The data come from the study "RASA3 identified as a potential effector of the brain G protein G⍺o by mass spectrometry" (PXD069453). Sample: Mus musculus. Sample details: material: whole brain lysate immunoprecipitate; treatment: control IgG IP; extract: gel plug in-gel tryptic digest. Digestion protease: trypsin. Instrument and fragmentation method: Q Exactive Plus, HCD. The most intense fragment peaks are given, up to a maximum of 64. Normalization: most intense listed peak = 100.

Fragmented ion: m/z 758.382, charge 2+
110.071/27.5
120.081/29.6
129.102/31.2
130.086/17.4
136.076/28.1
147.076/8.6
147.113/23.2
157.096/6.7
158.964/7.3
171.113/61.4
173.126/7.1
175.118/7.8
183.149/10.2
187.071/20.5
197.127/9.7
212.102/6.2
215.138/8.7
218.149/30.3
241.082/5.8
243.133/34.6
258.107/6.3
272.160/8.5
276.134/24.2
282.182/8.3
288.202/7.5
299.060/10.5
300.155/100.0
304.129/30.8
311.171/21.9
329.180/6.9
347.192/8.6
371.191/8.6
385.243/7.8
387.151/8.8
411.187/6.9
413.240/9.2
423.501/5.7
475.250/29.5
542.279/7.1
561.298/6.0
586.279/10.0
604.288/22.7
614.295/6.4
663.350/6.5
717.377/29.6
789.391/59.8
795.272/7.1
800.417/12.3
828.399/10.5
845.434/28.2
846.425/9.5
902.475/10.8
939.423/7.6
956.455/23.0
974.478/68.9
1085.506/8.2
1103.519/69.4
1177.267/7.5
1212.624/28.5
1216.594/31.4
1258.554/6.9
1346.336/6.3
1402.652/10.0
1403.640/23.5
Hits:
1. IGQ[Deamidated]LEEQLEQEAK [99%]
Intensity explained: 58%
Bond coverage: 11 of 12
Neutral mass: 1514.749 Da
Order taken from the database: I1-G2
Annotated peaks:
110.071/27.5 "none"
120.081/29.6 "none"
129.102/31.2 "y1-18"
130.086/17.4 "y1-17"
136.076/28.1 "none"
147.076/8.6 "none"
147.113/23.2 "y1"
157.096/6.7 "none"
158.964/7.3 "none"
171.113/61.4 "b2"
173.126/7.1 "none"
175.118/7.8 "none"
183.149/10.2 "none"
187.071/20.5 "int GQ[Deamidated]"
197.127/9.7 "none"
212.102/6.2 "none"
215.138/8.7 "int Q[Deamidated]L-28"
218.149/30.3 "y2"
241.082/5.8 "none"
243.133/34.6 "int Q[Deamidated]L"
258.107/6.3 "int EQ"
272.160/8.5 "a3"
276.134/24.2 "none"
282.182/8.3 "none"
288.202/7.5 "none"
299.060/10.5 "none"
300.155/100.0 "b3"
304.129/30.8 "none"
311.171/21.9 "none"
329.180/6.9 "y3-18"
347.192/8.6 "y3"
371.191/8.6 "int EQL"
385.243/7.8 "a4"
387.151/8.8 "int EEQ"
411.187/6.9 "none"
413.240/9.2 "b4"
423.501/5.7 "none"
475.250/29.5 "y4"
542.279/7.1 "b5"
561.298/6.0 "none"
586.279/10.0 "y5-18"
604.288/22.7 "y5"
614.295/6.4 "none"
663.350/6.5 "none"
717.377/29.6 "y6"
789.391/59.8 "none"
795.272/7.1 "none"
800.417/12.3 "none"
828.399/10.5 "none"
845.434/28.2 "y7"
846.425/9.5 "none"
902.475/10.8 "none"
939.423/7.6 "none"
956.455/23.0 "none"
974.478/68.9 "y8"
1085.506/8.2 "y9-18"
1103.519/69.4 "y9"
1177.267/7.5 "none"
1212.624/28.5 "none"
1216.594/31.4 "y10"
1258.554/6.9 "none"
1346.336/6.3 "none"
1402.652/10.0 "none"
1403.640/23.5 "none"